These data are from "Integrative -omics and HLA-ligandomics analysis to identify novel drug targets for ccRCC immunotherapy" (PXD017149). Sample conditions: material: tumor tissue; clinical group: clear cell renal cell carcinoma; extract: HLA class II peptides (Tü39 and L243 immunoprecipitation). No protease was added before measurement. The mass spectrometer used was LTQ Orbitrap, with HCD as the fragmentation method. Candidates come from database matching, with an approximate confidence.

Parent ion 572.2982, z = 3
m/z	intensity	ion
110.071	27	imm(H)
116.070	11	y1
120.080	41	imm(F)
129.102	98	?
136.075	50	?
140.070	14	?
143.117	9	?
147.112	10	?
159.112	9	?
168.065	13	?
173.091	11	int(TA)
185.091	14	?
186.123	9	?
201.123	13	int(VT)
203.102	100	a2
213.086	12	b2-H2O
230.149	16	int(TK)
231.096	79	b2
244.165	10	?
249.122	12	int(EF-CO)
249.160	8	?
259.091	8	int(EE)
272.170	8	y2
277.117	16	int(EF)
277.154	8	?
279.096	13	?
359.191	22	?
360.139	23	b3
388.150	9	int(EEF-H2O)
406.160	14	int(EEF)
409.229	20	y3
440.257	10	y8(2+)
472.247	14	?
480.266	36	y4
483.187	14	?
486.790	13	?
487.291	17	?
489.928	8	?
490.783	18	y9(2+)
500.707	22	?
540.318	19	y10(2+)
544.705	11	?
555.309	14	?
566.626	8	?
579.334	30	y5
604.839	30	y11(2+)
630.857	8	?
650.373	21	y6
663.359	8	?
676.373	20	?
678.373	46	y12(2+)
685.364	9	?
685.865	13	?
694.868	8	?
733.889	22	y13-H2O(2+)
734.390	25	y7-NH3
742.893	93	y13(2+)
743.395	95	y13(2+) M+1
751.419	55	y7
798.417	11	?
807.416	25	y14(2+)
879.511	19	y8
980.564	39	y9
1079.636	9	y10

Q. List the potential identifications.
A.
1) TEEFEVTKTAVAHRP (0.99)

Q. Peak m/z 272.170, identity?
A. The m/z 272.170 peak is y2, meaning the last 2 residues (RP), charge 1+.

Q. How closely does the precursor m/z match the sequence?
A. Calc. m/z 572.2968, error +2.4 ppm.